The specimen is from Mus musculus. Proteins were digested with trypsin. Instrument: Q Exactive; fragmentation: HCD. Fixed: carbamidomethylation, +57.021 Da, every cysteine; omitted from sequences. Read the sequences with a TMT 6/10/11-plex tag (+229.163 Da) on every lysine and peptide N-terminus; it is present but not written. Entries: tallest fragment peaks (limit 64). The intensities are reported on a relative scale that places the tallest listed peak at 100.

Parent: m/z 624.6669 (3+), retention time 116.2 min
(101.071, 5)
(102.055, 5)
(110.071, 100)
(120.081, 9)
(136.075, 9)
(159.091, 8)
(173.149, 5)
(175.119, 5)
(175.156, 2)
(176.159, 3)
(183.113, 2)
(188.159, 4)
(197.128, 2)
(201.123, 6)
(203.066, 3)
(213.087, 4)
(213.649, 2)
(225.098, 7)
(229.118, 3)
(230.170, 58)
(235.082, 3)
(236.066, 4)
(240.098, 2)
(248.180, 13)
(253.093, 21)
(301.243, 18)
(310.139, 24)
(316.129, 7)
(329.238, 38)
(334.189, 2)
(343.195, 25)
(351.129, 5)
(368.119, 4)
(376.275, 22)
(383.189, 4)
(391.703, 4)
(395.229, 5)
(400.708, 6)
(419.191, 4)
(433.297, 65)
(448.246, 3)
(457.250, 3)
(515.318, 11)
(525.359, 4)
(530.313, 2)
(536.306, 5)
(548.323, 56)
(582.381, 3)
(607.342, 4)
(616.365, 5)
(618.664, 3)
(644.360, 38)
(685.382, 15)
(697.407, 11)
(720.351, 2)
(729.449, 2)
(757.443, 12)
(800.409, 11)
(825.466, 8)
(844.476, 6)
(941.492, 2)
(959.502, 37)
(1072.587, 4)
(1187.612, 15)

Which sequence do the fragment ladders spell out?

Neutral precursor mass: 1870.979 Da, from m/z 624.6669 at charge 3+.

Reading the y ions from the C-terminus, with water plus a proton (19.018) as the start:
y1 376.275: +357.257 = K(+229.16)
y2 433.297: +57.022 = G
y3 548.323: +115.026 = D
y4 685.382: +137.059 = H
y5 800.409: +115.027 = D
Whole peptide (MH+) minus the last y ion: 1071.58 = a gap (residues unknown)

From the N-terminus, the b series, with one proton (1.007) as its origin:
b1 329.238: +328.231 = V with the terminal +229.16
b2 515.318: +186.080 = W
b3 644.360: +129.042 = E
b4 757.443: +113.083 = L/I
b5 844.476: +87.033 = S
b6 959.502: +115.026 = D
b7 1072.587: +113.085 = L/I
b8 1187.612: +115.025 = D

Result: VWELSDIDHDGK, 1870.983 Da (calculated). These steps cannot tell L from I.

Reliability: near certain
Peak annotations: 110.07 is imm H, 433.30 is y2+, 230.17 is intact tag, 548.32 is y3+, 644.36 is b3+, 329.24 is b1+, 959.50 is b6+, 343.20 is y4++, 376.28 is y1+, 253.09 is DH internal, 301.24 is a1+, 1187.61 is b8+, 685.38 is y4+, 757.44 is b4+, 515.32 is b2+, 800.41 is y5+, 159.09 is imm W, 316.13 is WE internal, 225.10 is DH-CO internal, 844.48 is b5+, 400.71 is y5++, 201.12 is LS internal, 616.37 is a3+, 102.06 is imm E, 391.70 is y5-H2O++, 368.12 is DHD internal, 1072.59 is b7+, 229.12 is DI internal, 448.25 is y6-H2O++, 618.66 is precursor-H2O+++, 203.07 is SD internal, 457.25 is y6++, 729.45 is a4+, 334.19 is y4-H2O++, 941.49 is b6-H2O+, 720.35 is b10++, 530.31 is y3-H2O+, 183.11 is LS-H2O internal